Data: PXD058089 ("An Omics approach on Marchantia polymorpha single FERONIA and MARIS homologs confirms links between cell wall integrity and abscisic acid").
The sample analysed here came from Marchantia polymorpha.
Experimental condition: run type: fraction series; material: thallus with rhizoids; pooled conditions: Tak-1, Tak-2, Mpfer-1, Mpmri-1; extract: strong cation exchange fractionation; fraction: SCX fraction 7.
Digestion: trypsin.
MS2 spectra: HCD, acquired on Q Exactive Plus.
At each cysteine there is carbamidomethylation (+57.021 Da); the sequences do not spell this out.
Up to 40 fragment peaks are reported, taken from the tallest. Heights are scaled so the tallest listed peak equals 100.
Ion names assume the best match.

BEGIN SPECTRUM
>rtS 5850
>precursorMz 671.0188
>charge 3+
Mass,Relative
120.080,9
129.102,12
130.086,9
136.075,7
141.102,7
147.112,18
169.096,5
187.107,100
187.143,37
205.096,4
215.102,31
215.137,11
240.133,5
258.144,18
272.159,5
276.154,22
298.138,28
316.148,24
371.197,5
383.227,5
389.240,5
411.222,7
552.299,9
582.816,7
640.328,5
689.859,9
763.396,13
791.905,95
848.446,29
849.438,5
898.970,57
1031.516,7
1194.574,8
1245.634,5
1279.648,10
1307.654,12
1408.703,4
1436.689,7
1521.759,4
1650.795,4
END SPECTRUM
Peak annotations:
mz,ion
147.112,y1 +K
276.154,y2 +E
389.240,y3 +I
552.299,y4 +Y
582.816,y9^2+
1279.648,y10 +D
640.328,y10^2+
689.859,y11^2+ +V
763.396,y12^2+ +F
791.905,y13^2+ +G
848.446,y14^2+ +L
898.970,y15^2+ +T
215.102,b2 +DV
316.148,b3 +T
129.102,y1-H2O
130.086,y1-NH3
258.144,y2-H2O
298.138,b3-H2O
411.222,b4-H2O
187.107,a2
187.143,internal TL-CO
205.096,internal GF
215.137,internal TL
272.159,internal TLG
120.080,imm(F)
136.075,imm(Y)
Peptide: DVTLGFVDLLRDDYIEK - 99%
Chemical formula: C91H143N21O30
Mass error: +1.8 ppm
Matched intensity: 87%
Cleavages seen: 11 of 16
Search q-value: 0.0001
Species: Marchantia polymorpha
Precursor neutral mass: 2010.035 Da